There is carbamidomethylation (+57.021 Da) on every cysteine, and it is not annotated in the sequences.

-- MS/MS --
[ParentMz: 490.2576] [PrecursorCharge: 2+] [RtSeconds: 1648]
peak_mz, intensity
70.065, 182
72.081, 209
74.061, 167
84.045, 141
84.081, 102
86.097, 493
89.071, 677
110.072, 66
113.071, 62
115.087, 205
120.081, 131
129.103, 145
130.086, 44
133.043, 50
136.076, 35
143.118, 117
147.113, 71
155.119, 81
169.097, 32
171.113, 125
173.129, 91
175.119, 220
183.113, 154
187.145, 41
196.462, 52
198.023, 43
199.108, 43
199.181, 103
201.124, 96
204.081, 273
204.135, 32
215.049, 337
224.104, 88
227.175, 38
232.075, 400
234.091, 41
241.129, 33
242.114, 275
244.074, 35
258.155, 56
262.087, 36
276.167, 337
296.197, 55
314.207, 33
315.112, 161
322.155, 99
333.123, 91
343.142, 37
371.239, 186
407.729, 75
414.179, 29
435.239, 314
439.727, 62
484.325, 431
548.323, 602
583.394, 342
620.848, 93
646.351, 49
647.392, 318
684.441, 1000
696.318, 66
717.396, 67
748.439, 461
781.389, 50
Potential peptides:
- ACTVLLM[Oxidation]R	99%
PTMs: oxidation on M7 | Calculated monoisotopic mass: 978.4991 Da | Share of listed intensity explained: 57% | Bonds covered: 6 of 7 | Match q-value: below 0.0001 | From protein: Peptide N-acetyl-beta-D-glucosaminyl asparaginase amidase A N-terminal domain-containing protein (SMACR_08359, A0A8S8ZKQ0) | Residues: 193-200 | Protein's organism: Sordaria macrospora | Observed mass: 978.501 Da | Residues the ladder does not order: A1-C2
Fragment annotation: [(72.081, "imm(V)"), (74.061, "imm(T)"), (86.097, "imm(L/I)"), (133.043, "imm(C(cam))"), (175.119, "y1"), (204.081, "a2"), (232.075, "b2"), (258.155, "y2-CH4SO"), (296.197, "TVL-H2O internal"), (314.207, "TVL internal"), (315.112, "b3-H2O"), (322.155, "y2"), (333.123, "b3"), (371.239, "y3-CH4SO"), (414.179, "b4-H2O"), (435.239, "y3"), (484.325, "y4-CH4SO"), (548.323, "y4"), (583.394, "y5-CH4SO"), (647.392, "y5"), (684.441, "y6-CH4SO"), (748.439, "y6")]

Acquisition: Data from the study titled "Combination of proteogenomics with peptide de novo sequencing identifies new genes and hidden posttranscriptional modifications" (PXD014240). Species: Sordaria macrospora. Sample details: strain: R19027 (wild type); genotype: wild type; genome: PRJNA391581; material: mycelium; time: 7 days; medium: BMM liquid medium; method: trypsin digestion, pH 8. Protease used: trypsin.